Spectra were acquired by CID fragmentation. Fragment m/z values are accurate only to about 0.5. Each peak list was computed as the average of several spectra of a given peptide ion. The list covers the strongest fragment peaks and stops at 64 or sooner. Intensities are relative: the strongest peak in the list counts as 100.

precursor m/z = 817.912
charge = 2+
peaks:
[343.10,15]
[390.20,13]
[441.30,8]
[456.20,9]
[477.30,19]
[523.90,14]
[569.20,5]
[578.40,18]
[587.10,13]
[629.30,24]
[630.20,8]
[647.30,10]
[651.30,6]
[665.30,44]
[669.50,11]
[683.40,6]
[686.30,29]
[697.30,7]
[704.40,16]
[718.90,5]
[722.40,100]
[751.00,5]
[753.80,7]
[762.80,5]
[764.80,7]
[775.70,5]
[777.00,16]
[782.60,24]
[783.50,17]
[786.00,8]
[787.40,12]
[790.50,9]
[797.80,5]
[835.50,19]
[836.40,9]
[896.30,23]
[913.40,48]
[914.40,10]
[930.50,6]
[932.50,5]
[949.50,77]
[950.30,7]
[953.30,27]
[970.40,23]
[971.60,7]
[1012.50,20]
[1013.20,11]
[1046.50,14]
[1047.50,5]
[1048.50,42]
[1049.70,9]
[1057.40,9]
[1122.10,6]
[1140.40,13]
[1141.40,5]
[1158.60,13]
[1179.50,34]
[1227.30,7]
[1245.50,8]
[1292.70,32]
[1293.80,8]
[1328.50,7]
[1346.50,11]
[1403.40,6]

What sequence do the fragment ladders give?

For the precursor at m/z 817.912 in charge state 2+, the neutral mass is 1633.809 Da.

The y ladder begins at 19.018 (water plus a proton) and is read from the C-terminus:
y(n) 390.20: +371.18 = an unread stretch
y(n) 477.30: +87.10 = S
y(n) 578.40: +101.10 = T
y(n) 665.30: +86.90 = S
y(n) 722.40: +57.10 = G
y(n) 835.50: +113.10 = L/I
y(n) 949.50: +114.00 = N
y(n) 1048.50: +99.00 = V
y(n) 1179.50: +131.00 = M
y(n) 1292.70: +113.20 = L/I
The whole peptide (MH+) lies 342.12 above the last y ion, matching tentatively R + W, order unknown

From the N-terminus, the b series, with one proton (1.007) as its origin:
b(n) 343.10: +342.09 = tentatively R + W, order unknown
b(n) 456.20: +113.10 = L/I
b(n) 587.10: +130.90 = M
b(n) 686.30: +99.20 = V
b(n) 913.40: +227.10 = tentatively A + R, or K/Q + V, or L/I + N, order unknown
b(n) 970.40: +57.00 = G
b(n) 1057.40: +87.00 = S
b(n) 1158.60: +101.20 = T
b(n) 1245.50: +86.90 = S
b(n) 1346.50: +101.00 = T
Mass difference, last b ion to MH+ minus H2O: 270.31 = tentatively N + R, order unknown

Together the steps give {342.09}LMVNLGSTST{270.31}, with each open stretch written as its mass. L stands for leucine or isoleucine, which have the same mass.

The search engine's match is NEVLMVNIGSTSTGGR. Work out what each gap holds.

The gap of 342.09 is NEV, calculated 342.154.
The gap of 270.31 is GGR, calculated 270.144.
Peptide mass: 1633.809 Da (calculated).

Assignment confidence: secure
What each peak is: 343.10 = b3; 390.20 = y4; 456.20 = b4; 477.30 = y5; 569.20 = b5-H2O; 578.40 = y6; 587.10 = b5; 647.30 = y7-H2O or y13²⁺; 665.30 = y7; 669.50 = b6-NH3; 686.30 = b6; 704.40 = y8-H2O; 722.40 = y8; 835.50 = y9; 836.40 = y9 iso1; 913.40 = b8; 914.40 = b8 iso1; 932.50 = y10-NH3; 949.50 = y10; 970.40 = b9; 971.60 = b9 iso1; 1048.50 = y11; 1049.70 = y11 iso1; 1057.40 = b10; 1158.60 = b11; 1179.50 = y12; 1245.50 = b12; 1292.70 = y13; 1293.80 = y13 iso1; 1328.50 = b13-H2O; 1346.50 = b13